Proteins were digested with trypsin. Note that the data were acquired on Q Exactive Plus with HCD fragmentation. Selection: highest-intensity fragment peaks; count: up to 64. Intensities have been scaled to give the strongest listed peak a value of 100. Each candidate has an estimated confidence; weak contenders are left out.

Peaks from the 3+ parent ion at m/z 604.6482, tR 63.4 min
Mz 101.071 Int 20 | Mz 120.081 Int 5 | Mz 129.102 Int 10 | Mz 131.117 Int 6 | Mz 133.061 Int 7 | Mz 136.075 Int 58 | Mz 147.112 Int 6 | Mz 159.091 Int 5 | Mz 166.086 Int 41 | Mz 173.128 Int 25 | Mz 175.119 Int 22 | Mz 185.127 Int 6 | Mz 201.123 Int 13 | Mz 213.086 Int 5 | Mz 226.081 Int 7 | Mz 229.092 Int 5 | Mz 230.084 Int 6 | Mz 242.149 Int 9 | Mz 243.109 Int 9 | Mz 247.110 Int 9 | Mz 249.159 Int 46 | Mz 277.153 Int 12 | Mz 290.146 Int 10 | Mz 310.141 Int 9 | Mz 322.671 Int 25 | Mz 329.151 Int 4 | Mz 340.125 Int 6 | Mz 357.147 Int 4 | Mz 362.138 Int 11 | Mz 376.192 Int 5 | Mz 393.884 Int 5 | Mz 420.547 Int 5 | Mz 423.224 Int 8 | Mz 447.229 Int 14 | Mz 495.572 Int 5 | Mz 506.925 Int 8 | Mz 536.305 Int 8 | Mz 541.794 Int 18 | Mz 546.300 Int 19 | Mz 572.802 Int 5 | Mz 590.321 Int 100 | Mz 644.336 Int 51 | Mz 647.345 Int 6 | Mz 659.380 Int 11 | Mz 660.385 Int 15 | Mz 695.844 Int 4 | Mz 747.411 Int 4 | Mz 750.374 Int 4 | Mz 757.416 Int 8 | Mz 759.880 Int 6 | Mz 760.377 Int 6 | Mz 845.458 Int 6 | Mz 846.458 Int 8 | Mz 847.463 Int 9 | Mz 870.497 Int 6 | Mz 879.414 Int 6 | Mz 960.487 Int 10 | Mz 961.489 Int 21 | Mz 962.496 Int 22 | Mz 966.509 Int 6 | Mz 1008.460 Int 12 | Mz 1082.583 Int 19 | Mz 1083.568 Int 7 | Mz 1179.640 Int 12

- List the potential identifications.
  1) YLQNNPPDLIPKEDR | 99%

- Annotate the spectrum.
  590.321 is y10++, 136.075 is Imm-Y, 644.336 is y5, 249.159 is a2, 322.671 is y5++, 175.119 is y1, 101.071 is Imm-Q, 1082.583 is y9, 541.794 is y9++, 277.153 is b2, 1179.640 is y10, 290.146 is y2, 242.149 is LQ internal, 310.141 is PPD internal, 243.109 is QN internal, 423.224 is PPDL internal, 536.305 is PPDLI internal, 757.416 is y6, 760.377 is y13-NH3++ M+1, 870.497 is y7, 647.345 is y11++, 759.880 is y13-NH3++, 229.092 is NN internal, 213.086 is PD internal, 695.844 is y12-NH3++